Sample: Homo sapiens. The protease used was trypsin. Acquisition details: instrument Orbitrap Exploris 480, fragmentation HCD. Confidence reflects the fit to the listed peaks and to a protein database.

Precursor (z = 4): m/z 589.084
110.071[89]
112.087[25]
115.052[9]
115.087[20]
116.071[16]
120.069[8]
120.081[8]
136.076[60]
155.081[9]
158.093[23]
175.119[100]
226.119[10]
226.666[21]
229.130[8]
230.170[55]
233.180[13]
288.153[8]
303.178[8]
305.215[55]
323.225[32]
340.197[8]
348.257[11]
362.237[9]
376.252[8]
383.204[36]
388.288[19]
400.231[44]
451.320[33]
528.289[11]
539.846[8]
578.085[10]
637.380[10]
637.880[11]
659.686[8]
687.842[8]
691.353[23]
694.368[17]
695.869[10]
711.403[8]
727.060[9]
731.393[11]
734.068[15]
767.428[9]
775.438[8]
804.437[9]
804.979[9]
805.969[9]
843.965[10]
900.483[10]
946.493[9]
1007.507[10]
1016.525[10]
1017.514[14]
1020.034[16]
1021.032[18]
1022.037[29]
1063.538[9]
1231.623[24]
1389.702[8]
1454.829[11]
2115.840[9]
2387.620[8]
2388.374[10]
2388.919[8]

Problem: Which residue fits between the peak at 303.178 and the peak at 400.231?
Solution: The separation is 97.053, consistent with proline (P) at residue mass 97.053.

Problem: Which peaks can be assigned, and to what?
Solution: Imm-R-NH3 = 112.087 | Imm-Y = 136.076 | y1-NH3+ = 158.093 | y1+ = 175.119 | internal PGA = 226.119 | y2-NH3+ = 229.130 | y3+ = 303.178 | intact tag = 305.215 | y4-NH3+ = 383.204 | y4+ = 400.231 | y5+ = 528.289 | b6-NH3++ = 637.380 | b6-NH3++ isotope = 637.880 | y6+ = 691.353 | y12++ = 694.368 | b8++ = 775.438 | y7+ = 804.437 | y9+ = 1063.538 | y11+ = 1231.623

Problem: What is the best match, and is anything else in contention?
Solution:
- [TMTpro]-NK[TMTpro]DRPAMQLYQPGAR (confidence 0.99)

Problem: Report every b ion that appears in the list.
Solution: b8.